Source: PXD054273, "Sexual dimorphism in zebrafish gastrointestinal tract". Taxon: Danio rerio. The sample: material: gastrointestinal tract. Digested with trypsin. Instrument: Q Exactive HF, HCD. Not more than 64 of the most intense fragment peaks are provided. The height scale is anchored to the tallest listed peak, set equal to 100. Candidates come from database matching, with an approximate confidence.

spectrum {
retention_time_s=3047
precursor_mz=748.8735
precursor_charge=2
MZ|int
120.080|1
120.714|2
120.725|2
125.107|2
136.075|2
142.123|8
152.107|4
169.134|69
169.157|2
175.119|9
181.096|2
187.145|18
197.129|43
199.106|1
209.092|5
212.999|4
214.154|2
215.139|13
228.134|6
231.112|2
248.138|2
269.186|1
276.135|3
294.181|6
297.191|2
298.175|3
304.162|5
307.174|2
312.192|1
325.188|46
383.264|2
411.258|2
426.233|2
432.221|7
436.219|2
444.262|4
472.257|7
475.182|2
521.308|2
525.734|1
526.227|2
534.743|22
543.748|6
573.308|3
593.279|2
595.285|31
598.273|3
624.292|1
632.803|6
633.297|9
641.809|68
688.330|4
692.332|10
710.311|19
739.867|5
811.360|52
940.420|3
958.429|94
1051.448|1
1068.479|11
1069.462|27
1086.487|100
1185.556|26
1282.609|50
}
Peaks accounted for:
mz,ion
120.080,imm F
136.075,imm Y
175.119,y1
187.145,a2
197.129,b2-H2O
215.139,b2
228.134,int(VQ)
248.138,int(QF-CO)
276.135,int(QF)
294.181,b3-H2O
298.175,int(TPV)
304.162,y2
312.192,b3
325.188,int(PVQ)
383.264,a4
411.258,b4
426.233,int(TPVQ)
432.221,y3
472.257,int(PVQF)
521.308,b5-H2O
534.743,y8-H2O++
543.748,y8++
573.308,int(PVQFT)
593.279,y9++
595.285,y4
632.803,y10-H2O++
633.297,y10-NH3++
641.809,y10++
688.330,int(PVQFTD)
692.332,y11++
710.311,y5
739.867,precursor-H2O++
811.360,y6
940.420,y7-H2O
958.429,y7
1068.479,y8-H2O
1069.462,y8-NH3
1086.487,y8
1185.556,y9
1282.609,y10
Potential peptides:
* LTPVQFTDYQER [very strong]
Modified residues: none; Calculated monoisotopic mass: 1495.7307 Da; Precursor mass error: +1.2 ppm; Explained intensity: 85%; From protein: Carbonic anhydrase (ca4b, Q6DBS1); Residues: 78-89; Precursor neutral mass: 1495.732 Da; Residues whose order the peaks leave open: none